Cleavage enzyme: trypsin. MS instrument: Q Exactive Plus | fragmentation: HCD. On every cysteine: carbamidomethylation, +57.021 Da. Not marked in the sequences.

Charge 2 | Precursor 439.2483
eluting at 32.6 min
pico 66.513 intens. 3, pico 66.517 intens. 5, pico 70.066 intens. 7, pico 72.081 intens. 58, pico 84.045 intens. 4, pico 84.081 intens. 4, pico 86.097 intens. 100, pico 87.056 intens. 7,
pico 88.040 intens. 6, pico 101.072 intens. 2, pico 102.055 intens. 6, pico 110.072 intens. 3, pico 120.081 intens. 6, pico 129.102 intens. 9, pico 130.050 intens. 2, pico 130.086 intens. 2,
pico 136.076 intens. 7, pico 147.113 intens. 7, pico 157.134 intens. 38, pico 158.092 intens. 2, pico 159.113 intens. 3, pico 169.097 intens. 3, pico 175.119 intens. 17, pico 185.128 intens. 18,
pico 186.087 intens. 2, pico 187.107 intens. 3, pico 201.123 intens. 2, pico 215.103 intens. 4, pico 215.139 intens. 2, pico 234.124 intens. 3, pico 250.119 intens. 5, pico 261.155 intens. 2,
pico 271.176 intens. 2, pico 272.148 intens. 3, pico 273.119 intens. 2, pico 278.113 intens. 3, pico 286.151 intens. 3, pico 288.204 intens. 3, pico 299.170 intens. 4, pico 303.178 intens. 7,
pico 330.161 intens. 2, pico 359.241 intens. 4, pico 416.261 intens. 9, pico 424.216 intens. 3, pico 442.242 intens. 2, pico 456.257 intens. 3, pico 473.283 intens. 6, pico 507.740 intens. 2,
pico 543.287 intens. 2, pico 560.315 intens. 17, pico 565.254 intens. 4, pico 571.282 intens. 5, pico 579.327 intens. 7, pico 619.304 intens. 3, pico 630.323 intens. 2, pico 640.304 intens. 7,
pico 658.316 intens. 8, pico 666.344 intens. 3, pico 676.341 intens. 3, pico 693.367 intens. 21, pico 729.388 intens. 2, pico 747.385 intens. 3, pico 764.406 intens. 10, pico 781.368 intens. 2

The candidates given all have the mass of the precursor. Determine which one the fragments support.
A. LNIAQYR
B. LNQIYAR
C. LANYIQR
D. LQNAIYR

Final answer: C, LANYIQR. b and y ions matched: 2 for A, 2 for B, 8 for C and 2 for D.

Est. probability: 0.99
Assigned peaks: 175.119 = y1 +R | 303.178 = y2 +Q | 416.261 = y3 +I | 579.327 = y4 +Y | 693.367 = y5 +N | 764.406 = y6 +A | 185.128 = b2 +LA | 299.170 = b3 +N | 158.092 = y1-NH3 | 286.151 = y2-NH3 | 676.341 = y5-NH3 | 747.385 = y6-NH3 | 157.134 = a2 | 271.176 = a3 | 186.087 = int(AN) | 250.119 = int(NY-CO) | 278.113 = int(NY) | 84.045 = imm. Q-NH3 | 86.097 = imm. L/I | 87.056 = imm. N | 101.072 = imm. Q | 136.076 = imm. Y